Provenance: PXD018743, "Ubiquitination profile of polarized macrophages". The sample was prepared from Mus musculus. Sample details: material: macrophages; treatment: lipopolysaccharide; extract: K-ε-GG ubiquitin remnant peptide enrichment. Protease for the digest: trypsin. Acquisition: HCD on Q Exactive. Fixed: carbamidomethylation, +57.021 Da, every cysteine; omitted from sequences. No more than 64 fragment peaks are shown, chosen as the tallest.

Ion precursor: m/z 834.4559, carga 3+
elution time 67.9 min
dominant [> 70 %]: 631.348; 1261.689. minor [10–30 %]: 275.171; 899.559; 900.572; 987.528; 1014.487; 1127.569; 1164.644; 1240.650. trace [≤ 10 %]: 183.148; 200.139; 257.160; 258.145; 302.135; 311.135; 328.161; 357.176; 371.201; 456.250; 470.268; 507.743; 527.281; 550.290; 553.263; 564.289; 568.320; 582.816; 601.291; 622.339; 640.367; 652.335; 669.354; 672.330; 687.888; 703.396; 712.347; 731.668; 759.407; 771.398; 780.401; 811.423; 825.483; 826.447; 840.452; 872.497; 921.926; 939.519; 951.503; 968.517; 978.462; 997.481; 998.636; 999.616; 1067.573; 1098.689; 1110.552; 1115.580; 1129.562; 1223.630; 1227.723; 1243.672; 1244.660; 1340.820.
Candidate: SDVGK[GG]AVENLIPPVQHSLLDQK
How sure: fairly confident, 90%
Elemental formula: C109H181N31O36 | Theoretical neutral mass: 2500.3286 Da | Precursor error: +6.9 ppm | Cleavages seen: 13 of 21 | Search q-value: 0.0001 | From protein: WD repeat-containing protein 7 (Wdr7, Q920I9) | Protein's organism: Mus musculus | Residues the ladder does not order: S1-V3, G4-K5, E8-N9, S17-D20, Q21-K22
Matched peaks: {"631.348": "y11++", "1261.689": "y11", "1127.569": "b10", "1014.487": "b9", "1240.650": "b11", "1164.644": "y10", "275.171": "y2", "601.291": "b5", "328.161": "b6-NH3++", "258.145": "y2-NH3", "771.398": "b7", "470.268": "internal VGK[GG]A", "257.160": "y2-H2O", "968.517": "y8", "1243.672": "y11-H2O", "1244.660": "y11-NH3", "582.816": "y10++", "1110.552": "b10-NH3", "357.176": "internal ENL", "687.888": "y12++", "371.201": "internal GK[GG]A", "302.135": "b3", "840.452": "y7", "1223.630": "b11-NH3", "622.339": "y11-H2O++", "669.354": "b12++", "672.330": "b6", "951.503": "y8-NH3", "564.289": "b10++", "1067.573": "y9", "703.396": "y6", "507.743": "b9++"}